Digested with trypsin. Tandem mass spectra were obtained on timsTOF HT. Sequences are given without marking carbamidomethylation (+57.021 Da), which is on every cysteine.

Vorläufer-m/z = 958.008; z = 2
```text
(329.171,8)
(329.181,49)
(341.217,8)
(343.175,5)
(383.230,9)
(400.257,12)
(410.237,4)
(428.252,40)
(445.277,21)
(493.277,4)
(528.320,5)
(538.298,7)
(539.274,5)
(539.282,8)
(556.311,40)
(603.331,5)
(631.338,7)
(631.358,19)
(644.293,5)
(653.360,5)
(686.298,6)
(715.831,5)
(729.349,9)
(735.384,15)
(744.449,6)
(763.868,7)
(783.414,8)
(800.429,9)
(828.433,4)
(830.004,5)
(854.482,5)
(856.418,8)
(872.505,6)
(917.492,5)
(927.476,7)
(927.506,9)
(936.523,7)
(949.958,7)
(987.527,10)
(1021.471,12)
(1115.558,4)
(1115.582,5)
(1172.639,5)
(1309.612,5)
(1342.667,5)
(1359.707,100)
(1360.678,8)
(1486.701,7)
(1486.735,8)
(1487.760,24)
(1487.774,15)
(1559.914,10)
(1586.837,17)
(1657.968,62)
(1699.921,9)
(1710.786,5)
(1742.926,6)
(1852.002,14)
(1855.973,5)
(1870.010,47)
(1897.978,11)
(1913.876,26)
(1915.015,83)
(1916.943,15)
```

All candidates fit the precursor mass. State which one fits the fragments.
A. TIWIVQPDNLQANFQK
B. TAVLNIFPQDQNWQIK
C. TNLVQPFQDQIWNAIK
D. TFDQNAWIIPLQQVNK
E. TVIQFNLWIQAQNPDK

The answer is C. Match counts for b and y ions: 2 for A, 1 for B, 15 for C, 0 for D and 0 for E.

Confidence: almost certain, 99%
Marked peaks: 445.277 (y4); 631.358 (y5); 744.449 (y6); 872.505 (y7); 987.527 (y8); 1115.582 (y9); 1359.707 (y11); 1487.760 (y12); 1586.837 (y13); 1699.921 (y14); 329.181 (b3); 428.252 (b4); 556.311 (b5); 653.360 (b6); 800.429 (b7); 1342.667 (y11-17); 735.384 (y12-18^2); 410.237 (b4-18); 538.298 (b5-18); 539.282 (b5-17); 783.414 (b7-17); 400.257 (a4); 1915.015 (p); 341.217 (int(LVQ))